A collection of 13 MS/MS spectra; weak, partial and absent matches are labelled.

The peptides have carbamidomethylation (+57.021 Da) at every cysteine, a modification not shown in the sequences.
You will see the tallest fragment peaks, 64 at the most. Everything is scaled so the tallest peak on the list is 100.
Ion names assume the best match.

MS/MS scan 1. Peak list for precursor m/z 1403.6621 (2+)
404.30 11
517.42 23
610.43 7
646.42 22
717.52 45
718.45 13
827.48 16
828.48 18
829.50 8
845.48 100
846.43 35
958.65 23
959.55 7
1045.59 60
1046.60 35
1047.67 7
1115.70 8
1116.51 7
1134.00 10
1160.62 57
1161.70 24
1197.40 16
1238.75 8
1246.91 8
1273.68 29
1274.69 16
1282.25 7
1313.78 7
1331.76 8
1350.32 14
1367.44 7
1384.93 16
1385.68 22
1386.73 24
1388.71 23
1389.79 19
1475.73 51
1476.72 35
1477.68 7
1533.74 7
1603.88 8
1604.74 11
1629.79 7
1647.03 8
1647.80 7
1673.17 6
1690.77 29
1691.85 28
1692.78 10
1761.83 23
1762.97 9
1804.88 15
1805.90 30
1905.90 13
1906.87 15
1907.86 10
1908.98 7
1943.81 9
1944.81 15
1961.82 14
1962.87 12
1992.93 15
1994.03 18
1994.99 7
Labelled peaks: 404.30 [y3]; 517.42 [y4]; 646.42 [y5]; 717.52 [y6]; 845.48 [y7]; 958.65 [y8]; 1045.59 [y9]; 1160.62 [y10]; 1273.68 [y11]; 1388.71 [y12]; 1475.73 [y13]; 1603.88 [y14]; 1690.77 [y15]; 1805.90 [y16]; 1116.51 [b11]; 1331.76 [b13]; 1533.74 [b15]; 1761.83 [b17]; 1961.82 [b19]; 827.48 [y7-H2O]; 828.48 [y7-NH3]; 610.43 [b6-H2O]; 1313.78 [b13-H2O]; 1629.79 [b16-NH3]; 1944.81 [b19-NH3]; 718.45 [y6 13C]; 829.50 [y7-NH3 13C]; 846.43 [y7 13C]; 959.55 [y8 13C]; 1046.60 [y9 13C]; 1161.70 [y10 13C]; 1274.69 [y11 13C]; 1389.79 [y12 13C]; 1476.72 [y13 13C]; 1691.85 [y15 13C]; 1762.97 [b17 13C]; 1962.87 [b19 13C]
Putative IDs:
* ELAVQSANSTN(deam)SQSDLDSIQAEITQR, probability 40%
* ELAVQSAN(deam)STNSQSDLDSIQAEITQR, probability 35%
* ELAVQSANSTNSQ(deam)SDLDSIQAEITQR, probability 10%
* ELAVQ(deam)SANSTNSQSDLDSIQAEITQR, probability 5%
These differ only in where the modification sits.
Observed mass: 2805.310 Da

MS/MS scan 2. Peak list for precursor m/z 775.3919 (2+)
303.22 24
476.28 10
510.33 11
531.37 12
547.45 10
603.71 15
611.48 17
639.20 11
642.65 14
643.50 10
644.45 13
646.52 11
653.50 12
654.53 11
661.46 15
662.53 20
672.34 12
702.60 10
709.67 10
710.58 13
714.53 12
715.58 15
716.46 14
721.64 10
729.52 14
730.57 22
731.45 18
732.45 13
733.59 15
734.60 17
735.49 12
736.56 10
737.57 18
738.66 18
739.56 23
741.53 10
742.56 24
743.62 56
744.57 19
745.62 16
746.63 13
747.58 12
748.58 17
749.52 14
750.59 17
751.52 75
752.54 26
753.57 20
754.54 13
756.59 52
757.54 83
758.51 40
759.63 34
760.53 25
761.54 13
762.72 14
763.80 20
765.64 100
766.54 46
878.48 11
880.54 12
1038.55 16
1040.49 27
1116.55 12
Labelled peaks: 303.22 [y2]; 531.37 [y4]; 644.45 [y5]; 715.58 [y6]; 878.48 [y7]; 662.53 [y11²⁺]; 672.34 [b6]
Putative IDs:
* LLNDTDM(diox)AIIDKR, probability 40%
* none of these, probability 60%
Observed mass: 1548.769 Da

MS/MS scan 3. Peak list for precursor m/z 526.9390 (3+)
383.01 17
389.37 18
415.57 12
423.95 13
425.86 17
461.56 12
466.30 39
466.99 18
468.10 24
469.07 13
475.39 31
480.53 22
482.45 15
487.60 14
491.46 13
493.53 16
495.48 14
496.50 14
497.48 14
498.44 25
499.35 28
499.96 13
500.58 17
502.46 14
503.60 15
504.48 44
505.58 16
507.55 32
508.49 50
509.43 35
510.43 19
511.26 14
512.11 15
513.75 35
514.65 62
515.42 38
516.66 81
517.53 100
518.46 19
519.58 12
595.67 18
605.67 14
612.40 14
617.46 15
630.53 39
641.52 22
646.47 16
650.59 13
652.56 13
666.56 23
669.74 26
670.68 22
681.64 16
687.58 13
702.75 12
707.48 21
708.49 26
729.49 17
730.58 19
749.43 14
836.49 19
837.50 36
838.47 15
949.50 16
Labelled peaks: 389.37 [y3]; 517.53 [y4]; 630.53 [y5]; 729.49 [y6]; 749.43 [b6]; 425.86 [b7²⁺]; 949.50 [b8]; 475.39 [b8²⁺]; 646.47 [b11²⁺]; 518.46 [y4 13C]
Putative IDs:
* NDKEN(deam)FTVLQTIR, probability 55%
* N(deam)DKENFTVLQTIR, probability 40%
These differ only in where the modification sits.
Observed mass: 1577.795 Da

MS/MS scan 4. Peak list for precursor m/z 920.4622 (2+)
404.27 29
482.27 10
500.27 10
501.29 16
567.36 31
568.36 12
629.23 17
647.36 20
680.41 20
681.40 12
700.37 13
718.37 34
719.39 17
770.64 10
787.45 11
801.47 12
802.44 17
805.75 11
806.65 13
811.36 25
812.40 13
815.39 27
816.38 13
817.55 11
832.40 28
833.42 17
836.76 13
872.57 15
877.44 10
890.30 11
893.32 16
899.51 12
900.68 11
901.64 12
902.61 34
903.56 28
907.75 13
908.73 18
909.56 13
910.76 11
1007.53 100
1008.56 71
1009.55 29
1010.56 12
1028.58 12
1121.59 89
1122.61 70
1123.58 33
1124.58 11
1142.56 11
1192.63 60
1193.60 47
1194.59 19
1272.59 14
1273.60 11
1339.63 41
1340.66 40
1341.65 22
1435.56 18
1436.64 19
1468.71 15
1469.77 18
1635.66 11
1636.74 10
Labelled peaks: 404.27 [y4]; 567.36 [y5]; 680.41 [y6]; 811.36 [y7]; 1007.53 [y9]; 1121.59 [y10]; 1192.63 [y11]; 1339.63 [y12]; 1468.71 [y13]; 770.64 [y14²⁺]; 500.27 [b5]; 647.36 [b6]; 718.37 [b7]; 832.40 [b8]; 1028.58 [b10]; 1272.59 [b12]; 1435.56 [b13]; 1635.66 [b15]; 482.27 [b5-H2O]; 629.23 [b6-H2O]; 700.37 [b7-H2O]; 815.39 [b8-NH3]; 1142.56 [b11-NH3]; 568.36 [y5 13C]; 681.40 [y6 13C]; 719.39 [b7 13C]; 812.40 [y7 13C]; 816.38 [b8-NH3 13C]; 833.42 [b8 13C]; 1008.56 [y9 13C]; 1122.61 [y10 13C]; 1193.60 [y11 13C]; 1273.60 [b12 13C]; 1340.66 [y12 13C]; 1436.64 [b13 13C]; 1636.74 [b15 13C]
Putative IDs:
* EVAAEFANPVMLYSIGK isolated at M+1, probability 50%
* EVAAEFAN(deam)PVMLYSIGK, probability 35%
* none of these, probability 15%
The extra dalton could be deamidation or an isotope peak.
Observed mass: 1838.910 Da (M+1 peak)

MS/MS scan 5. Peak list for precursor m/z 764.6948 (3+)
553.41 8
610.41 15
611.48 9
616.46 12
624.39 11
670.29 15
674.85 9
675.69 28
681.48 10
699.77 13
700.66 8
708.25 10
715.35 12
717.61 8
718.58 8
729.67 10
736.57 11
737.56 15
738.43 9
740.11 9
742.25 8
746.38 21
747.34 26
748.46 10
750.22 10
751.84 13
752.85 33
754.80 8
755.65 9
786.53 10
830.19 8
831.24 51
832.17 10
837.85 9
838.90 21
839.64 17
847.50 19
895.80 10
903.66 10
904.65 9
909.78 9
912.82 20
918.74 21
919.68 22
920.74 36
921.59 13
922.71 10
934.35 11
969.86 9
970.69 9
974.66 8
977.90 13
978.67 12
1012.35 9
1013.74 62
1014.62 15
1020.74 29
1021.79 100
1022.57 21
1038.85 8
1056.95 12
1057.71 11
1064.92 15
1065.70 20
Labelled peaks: 616.46 [y5]; 715.35 [y6]; 786.53 [y7]; 920.74 [y15²⁺]; 1021.79 [y17²⁺]; 903.66 [b15²⁺]; 838.90 [b14²⁺ or y14²⁺]
Putative IDs:
* YSSDYFDQLH(ox)AYAVELINK, probability 50%
* none of these, probability 50%
Observed mass: 2291.063 Da

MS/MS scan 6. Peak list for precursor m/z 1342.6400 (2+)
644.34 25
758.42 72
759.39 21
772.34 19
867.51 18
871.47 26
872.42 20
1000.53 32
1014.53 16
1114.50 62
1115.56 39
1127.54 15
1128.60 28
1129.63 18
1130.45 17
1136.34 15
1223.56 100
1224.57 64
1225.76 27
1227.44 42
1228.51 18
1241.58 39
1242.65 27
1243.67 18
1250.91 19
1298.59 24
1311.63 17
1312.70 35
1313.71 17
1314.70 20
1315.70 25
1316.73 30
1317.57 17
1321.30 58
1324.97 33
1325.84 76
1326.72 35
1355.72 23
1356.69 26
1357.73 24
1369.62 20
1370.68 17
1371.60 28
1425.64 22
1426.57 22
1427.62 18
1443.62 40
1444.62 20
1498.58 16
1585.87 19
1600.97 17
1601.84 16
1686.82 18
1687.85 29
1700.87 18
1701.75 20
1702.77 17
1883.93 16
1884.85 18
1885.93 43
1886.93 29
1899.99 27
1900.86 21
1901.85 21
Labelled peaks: 644.34 [y5]; 758.42 [y6]; 871.47 [y7]; 1000.53 [y8]; 1114.50 [y9]; 1227.44 [y10]; 1314.70 [y11]; 1371.60 [y12]; 1700.87 [y15]; 1899.99 [y17]; 759.39 [y6 13C]; 1115.56 [y9 13C]; 1228.51 [y10 13C]; 1701.75 [y15 13C]; 1900.86 [y17 13C]
Putative IDs:
* NANDGISIAQT(fo)AEGSLNEINNNLQR, probability 30%
* (fo)-NANDGISIAQTAEGSLNEINNNLQR, probability 5%
* none of these, probability 65%
These differ only in where the modification sits.
Observed mass: 2683.265 Da

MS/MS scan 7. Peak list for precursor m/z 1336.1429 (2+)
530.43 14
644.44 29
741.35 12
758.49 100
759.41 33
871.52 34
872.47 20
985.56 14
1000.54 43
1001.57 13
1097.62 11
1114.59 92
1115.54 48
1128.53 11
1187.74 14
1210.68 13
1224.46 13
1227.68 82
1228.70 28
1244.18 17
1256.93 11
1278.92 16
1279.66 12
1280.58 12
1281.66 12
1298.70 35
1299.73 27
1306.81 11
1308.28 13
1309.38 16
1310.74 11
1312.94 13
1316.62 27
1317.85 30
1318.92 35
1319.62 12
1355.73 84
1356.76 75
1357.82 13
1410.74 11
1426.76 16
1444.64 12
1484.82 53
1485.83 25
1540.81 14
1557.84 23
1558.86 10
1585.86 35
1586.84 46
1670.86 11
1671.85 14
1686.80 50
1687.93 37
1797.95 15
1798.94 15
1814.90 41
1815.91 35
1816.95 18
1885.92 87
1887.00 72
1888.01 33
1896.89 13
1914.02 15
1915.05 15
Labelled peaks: 530.43 [y4]; 644.44 [y5]; 758.49 [y6]; 871.52 [y7]; 1000.54 [y8]; 1114.59 [y9]; 1227.68 [y10]; 1298.70 [y11]; 1355.73 [y12]; 1484.82 [y13]; 1585.86 [y14]; 1686.80 [y15]; 1814.90 [y16]; 1885.92 [y17]; 1128.53 [y21²⁺]; 985.56 [b10]; 1316.62 [b13]; 1444.64 [b15]; 1557.84 [b16]; 1671.85 [b17]; 1914.02 [b19]; 741.35 [y6-NH3]; 1097.62 [y9-NH3]; 1210.68 [y10-NH3]; 1281.66 [y11-NH3]; 1797.95 [y16-NH3]; 1426.76 [b15-H2O]; 1540.81 [b16-NH3]; 1896.89 [b19-NH3]; 759.41 [y6 13C]; 872.47 [y7 13C]; 1001.57 [y8 13C]; 1115.54 [y9 13C]; 1228.70 [y10 13C]; 1299.73 [y11 13C]; 1356.76 [y12 13C]; 1485.83 [y13 13C]; 1558.86 [b16 13C]; 1687.93 [y15 13C]; 1798.94 [y16-NH3 13C]; 1815.91 [y16 13C]; 1887.00 [y17 13C]; 1915.05 [b19 13C]
Putative IDs:
* NAN(deam)DGISIAQTTEGALNEINNNLQR, probability 50%
* N(deam)ANDGISIAQTTEGALNEINNNLQR, probability 25%
* NANDGISIAQ(deam)TTEGALNEINNNLQR, probability 15%
These differ only in where the modification sits.
Observed mass: 2670.271 Da

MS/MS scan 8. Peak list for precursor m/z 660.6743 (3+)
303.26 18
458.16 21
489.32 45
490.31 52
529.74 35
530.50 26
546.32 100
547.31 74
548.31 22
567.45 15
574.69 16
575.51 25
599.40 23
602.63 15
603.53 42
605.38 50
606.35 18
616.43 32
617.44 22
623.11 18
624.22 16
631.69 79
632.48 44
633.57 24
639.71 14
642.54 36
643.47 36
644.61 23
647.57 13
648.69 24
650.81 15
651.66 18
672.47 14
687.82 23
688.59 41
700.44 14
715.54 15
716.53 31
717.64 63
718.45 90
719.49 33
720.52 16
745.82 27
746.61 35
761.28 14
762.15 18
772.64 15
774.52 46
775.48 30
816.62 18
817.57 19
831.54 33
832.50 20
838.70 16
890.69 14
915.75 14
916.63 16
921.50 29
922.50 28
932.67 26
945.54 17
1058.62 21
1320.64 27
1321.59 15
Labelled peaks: 303.26 [y2]; 489.32 [y4]; 546.32 [y5]; 921.50 [y8]; 631.69 [y11²⁺]; 687.82 [y12²⁺]; 458.16 [b5]; 605.38 [b6]; 718.45 [b7]; 831.54 [b8]; 945.54 [b9]; 1058.62 [b10]; 529.74 [b10²⁺]; 603.53 [b11²⁺]; 1320.64 [b12]; 717.64 [b13²⁺]; 745.82 [b14²⁺]; 700.44 [b7-H2O]; 774.52 [y7 or b15²⁺]; 606.35 [b6 13C]; 719.49 [b7 13C]; 1321.59 [b12 13C]
Putative IDs:
* VTDAAFIINLFDLGGEQR isolated at M+1, probability 90%
Monoisotopic mass: 1978.0160 Da; Observed mass: 1979.001 Da (M+1 peak)

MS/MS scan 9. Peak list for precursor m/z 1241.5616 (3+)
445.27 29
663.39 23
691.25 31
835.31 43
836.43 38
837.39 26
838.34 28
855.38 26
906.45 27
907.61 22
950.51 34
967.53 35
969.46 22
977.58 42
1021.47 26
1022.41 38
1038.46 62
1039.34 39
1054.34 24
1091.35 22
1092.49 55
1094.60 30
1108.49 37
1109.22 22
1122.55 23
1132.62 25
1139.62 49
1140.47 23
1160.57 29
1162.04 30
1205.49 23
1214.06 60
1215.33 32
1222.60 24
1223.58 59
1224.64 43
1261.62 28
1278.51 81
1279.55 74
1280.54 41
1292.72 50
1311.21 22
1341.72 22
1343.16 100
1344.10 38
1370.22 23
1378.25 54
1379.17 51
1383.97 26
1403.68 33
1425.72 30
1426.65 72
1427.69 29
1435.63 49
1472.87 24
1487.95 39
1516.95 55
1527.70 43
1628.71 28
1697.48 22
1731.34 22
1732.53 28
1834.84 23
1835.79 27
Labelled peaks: 445.27 [y4]; 663.39 [y6]; 835.31 [y8]; 906.45 [y9]; 977.58 [y10]; 1092.49 [y11]; 1278.51 [y13]; 1425.72 [y14]; 1378.25 [y26²⁺]; 691.25 [b6]; 967.53 [b8]; 1038.46 [b9]; 1139.62 [b10]; 1403.68 [b12]; 1472.87 [b27²⁺]; 1731.34 [b32²⁺]; 1261.62 [y13-NH3]; 1021.47 [b9-NH3]; 1122.55 [b10-NH3]; 1222.60 [b21²⁺ or b11-H2O]; 1039.34 [b9 13C]; 1140.47 [b10 13C]; 1279.55 [y13 13C]
Putative IDs:
* YDANNIYLATTYSETLNM(ox)TTFGEDAAGDAFIANK isolated at M+1, probability 15%
* YDANNIYLATTYSETLNM(ox)TTFGEDAAGDAFIAN(deam)K, probability 10%
* YDANNIYLATTYSETLN(deam)M(ox)TTFGEDAAGDAFIANK, probability 10%
* none of these, probability 65%
Observed mass: 3721.663 Da (M+1 peak)

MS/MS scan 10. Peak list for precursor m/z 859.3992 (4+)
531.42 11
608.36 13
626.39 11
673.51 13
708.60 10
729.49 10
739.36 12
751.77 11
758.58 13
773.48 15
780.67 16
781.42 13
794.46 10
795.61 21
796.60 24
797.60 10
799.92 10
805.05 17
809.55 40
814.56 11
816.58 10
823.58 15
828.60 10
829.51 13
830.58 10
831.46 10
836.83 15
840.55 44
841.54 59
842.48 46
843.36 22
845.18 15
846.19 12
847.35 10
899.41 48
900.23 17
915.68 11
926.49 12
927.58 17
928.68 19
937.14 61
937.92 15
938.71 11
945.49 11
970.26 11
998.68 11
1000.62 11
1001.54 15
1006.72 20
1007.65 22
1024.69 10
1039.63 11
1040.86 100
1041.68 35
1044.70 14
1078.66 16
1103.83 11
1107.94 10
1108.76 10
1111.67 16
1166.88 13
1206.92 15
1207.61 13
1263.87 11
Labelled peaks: 773.48 [y6]; 926.49 [y15²⁺]; 1006.72 [y16²⁺]; 899.41 [y23³⁺]; 937.14 [y24³⁺]; 1040.86 [y27³⁺]; 626.39 [b6]; 739.36 [b7]; 608.36 [b6-H2O]
Putative IDs:
* LSNPDVLGLLDDAVCYVDDALHHQPEDEQR isolated at M+1, probability 80%
* LSNPDVLGLLDDAVCYVDDALHHQ(deam)PEDEQR, probability 15%
The extra dalton could be deamidation or an isotope peak.
Observed mass: 3433.568 Da (M+1 peak)

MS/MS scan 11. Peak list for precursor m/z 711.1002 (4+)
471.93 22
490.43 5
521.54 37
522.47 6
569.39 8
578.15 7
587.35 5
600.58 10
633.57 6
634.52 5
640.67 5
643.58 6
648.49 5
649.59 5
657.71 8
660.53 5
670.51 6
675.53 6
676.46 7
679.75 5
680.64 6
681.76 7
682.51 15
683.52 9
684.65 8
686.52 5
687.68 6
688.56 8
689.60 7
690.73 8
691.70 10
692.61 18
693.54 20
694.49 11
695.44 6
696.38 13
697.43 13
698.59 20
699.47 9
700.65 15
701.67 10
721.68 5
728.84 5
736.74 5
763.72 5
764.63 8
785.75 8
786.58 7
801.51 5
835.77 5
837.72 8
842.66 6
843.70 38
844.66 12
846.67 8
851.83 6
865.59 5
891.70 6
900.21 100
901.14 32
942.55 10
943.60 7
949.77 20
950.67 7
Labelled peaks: none made
Putative IDs: no peptide assigned
Observed mass: 2840.372 Da

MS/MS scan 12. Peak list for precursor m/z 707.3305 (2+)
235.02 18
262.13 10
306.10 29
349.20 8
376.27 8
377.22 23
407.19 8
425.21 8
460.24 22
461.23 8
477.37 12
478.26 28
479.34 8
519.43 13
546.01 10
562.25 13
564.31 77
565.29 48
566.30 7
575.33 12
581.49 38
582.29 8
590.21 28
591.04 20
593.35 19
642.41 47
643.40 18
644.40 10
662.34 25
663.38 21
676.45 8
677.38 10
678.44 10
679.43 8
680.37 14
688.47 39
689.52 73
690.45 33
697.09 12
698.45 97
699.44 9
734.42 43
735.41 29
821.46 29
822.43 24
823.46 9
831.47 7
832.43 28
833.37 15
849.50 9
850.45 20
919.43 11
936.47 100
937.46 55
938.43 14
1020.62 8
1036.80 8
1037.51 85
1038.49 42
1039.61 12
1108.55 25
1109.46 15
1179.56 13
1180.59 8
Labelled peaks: 262.13 [y2]; 376.27 [y3]; 477.37 [y4]; 564.31 [y5]; 677.38 [y6]; 734.42 [y7]; 821.46 [y8]; 936.47 [y9]; 1037.51 [y10]; 519.43 [y10²⁺]; 1108.55 [y11]; 1179.56 [y12]; 235.02 [b2]; 306.10 [b3]; 377.22 [b4]; 478.26 [b5]; 593.35 [b6]; 680.37 [b7]; 850.45 [b9]; 575.33 [b6-H2O]; 662.34 [b7-H2O]; 832.43 [b9-H2O]; 349.20 [a4]; 460.24 [b5-H2O or y4-NH3]; 919.43 [b10-H2O or y9-NH3]; 698.45 [p-H2O²⁺]; 479.34 [b5 13C]; 1109.46 [y11 13C]; 1180.59 [y12 13C]
Putative IDs:
* YAAATN(deam)SGISTNSR, probability 98%
Monoisotopic mass: 1412.6532 Da; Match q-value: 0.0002; Observed mass: 1412.646 Da

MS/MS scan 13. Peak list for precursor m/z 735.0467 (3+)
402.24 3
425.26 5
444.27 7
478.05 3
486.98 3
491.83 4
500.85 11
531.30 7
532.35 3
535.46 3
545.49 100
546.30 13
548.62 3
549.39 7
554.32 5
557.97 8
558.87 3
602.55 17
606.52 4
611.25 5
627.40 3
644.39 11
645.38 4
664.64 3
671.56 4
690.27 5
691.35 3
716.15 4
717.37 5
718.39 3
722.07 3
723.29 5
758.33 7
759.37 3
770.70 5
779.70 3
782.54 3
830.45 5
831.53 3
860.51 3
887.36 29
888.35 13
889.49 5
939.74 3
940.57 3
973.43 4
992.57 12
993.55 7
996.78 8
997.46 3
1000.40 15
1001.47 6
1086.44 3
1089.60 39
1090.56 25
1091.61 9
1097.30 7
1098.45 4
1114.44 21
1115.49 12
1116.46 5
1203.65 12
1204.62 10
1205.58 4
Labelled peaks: 782.54 [y6]; 992.57 [y8]; 1089.60 [y9]; 545.49 [y9²⁺]; 1203.65 [y10]; 602.55 [y10²⁺]; 425.26 [b4]; 554.32 [b5]; 611.25 [b6]; 758.33 [b7]; 887.36 [b8]; 1000.40 [b9]; 500.85 [b9²⁺]; 1114.44 [b10]; 557.97 [b10²⁺]; 759.37 [b7 13C]; 888.35 [b8 13C]; 993.55 [y8 13C]; 1001.47 [b9 13C]; 1090.56 [y9 13C]; 1115.49 [b10 13C]; 1204.62 [y10 13C]
Putative IDs:
* (+26)-LGVEEGM(ox)ELNPPIFDLFLK, probability 85%
* none of these, probability 15%
Monoisotopic mass: 2202.1282 Da; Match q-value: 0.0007; Observed mass: 2202.118 Da

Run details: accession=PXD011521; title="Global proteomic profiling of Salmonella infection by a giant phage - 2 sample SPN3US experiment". Protein cleavage by trypsin. Acquired on LTQ Orbitrap Velos. MS2 resolution: low (0.5 m/z tolerance).